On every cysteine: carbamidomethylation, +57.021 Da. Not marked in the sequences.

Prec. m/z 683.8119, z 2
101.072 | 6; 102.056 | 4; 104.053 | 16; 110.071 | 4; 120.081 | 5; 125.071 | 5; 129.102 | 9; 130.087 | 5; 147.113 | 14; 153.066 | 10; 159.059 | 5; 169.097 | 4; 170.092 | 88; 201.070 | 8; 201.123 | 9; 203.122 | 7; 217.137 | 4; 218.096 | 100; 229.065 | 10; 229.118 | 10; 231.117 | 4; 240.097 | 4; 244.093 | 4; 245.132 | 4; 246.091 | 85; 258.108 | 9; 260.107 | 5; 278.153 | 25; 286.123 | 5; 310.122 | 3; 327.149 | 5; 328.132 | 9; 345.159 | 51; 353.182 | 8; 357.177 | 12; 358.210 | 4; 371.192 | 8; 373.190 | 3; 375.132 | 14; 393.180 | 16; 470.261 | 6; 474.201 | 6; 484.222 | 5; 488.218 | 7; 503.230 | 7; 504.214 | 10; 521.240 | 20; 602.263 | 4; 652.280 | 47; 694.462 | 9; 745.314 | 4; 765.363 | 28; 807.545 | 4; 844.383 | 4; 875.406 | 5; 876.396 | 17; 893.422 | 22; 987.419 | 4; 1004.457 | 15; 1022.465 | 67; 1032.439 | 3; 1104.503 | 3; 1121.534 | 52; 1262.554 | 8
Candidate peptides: {"NMVEQIMQDMK": "99%"}
Chemical formula: C55H95N15O19S3; Monoisotopic mass: 1365.6091 Da; Share of listed intensity explained: 81%; Cleavages seen: 9 of 10; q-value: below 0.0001; Species: Photorhabdus laumondii; Order taken from the database: N1-M2
Assignments: 101.072 = imm Q; 102.056 = imm E; 104.053 = imm M; 129.102 = y1-18; 130.087 = y1-17; 147.113 = y1; 201.123 = int(VE-28); 203.122 = int(MV-28); 217.137 = int(IM-28); 218.096 = a2; 229.065 = b2-17; 229.118 = int(VE); 231.117 = int(MV); 240.097 = int(EQ-18); 244.093 = int(QD); 245.132 = int(IM); 246.091 = b2; 258.108 = int(EQ); 260.107 = int(MQ); 278.153 = y2; 327.149 = b3-18; 328.132 = b3-17; 345.159 = b3; 353.182 = int(EQI-18); 357.177 = int(VEQ); 371.192 = int(EQI); 373.190 = int(QIM); 375.132 = int(MQD); 393.180 = y3; 470.261 = int(VEQI); 474.201 = b4; 488.218 = int(MVEQ); 503.230 = y4-18; 504.214 = y4-17; 521.240 = y4; 602.263 = b5; 652.280 = y5; 765.363 = y6; 875.406 = y7-18; 876.396 = y7-17; 893.422 = y7; 1004.457 = y8-18; 1022.465 = y8; 1104.503 = y9-17; 1121.534 = y9

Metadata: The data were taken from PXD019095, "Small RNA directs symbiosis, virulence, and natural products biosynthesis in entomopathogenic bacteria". The origin of the sample is Photorhabdus laumondii. Peptides were produced with trypsin as the protease. Spectra were acquired on Q Exactive.